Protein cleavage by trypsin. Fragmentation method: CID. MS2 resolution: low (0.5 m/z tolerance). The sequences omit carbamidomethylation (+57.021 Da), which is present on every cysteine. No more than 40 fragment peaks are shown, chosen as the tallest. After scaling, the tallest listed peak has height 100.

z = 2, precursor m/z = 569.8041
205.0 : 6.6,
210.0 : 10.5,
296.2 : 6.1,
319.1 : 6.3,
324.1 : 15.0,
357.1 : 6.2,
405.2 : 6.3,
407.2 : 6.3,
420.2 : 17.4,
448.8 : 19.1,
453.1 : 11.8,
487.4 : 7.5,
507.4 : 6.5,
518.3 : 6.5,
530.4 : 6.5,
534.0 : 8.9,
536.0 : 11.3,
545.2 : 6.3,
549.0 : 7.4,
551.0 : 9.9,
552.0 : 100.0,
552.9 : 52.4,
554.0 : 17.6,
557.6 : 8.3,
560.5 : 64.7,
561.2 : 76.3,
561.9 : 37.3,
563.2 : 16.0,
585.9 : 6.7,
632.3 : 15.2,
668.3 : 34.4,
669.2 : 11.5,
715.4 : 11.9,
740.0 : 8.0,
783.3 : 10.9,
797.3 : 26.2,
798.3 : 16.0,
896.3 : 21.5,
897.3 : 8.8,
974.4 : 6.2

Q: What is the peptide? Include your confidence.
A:
- ELVETFTATK (almost certain)

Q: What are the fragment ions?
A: 561.2 -> parent-H2O++; 668.3 -> y6; 797.3 -> y7; 896.3 -> y8; 448.8 -> y8++; 420.2 -> y4; 798.3 -> y7 isotope; 324.1 -> b3-H2O; 453.1 -> b4-H2O; 669.2 -> y6 isotope; 897.3 -> y8 isotope; 319.1 -> y3; 974.4 -> b9-H2O

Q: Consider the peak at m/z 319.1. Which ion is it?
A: You are looking at y3 at m/z 319.1, which corresponds to the last 3 residues (ATK), charge 1+.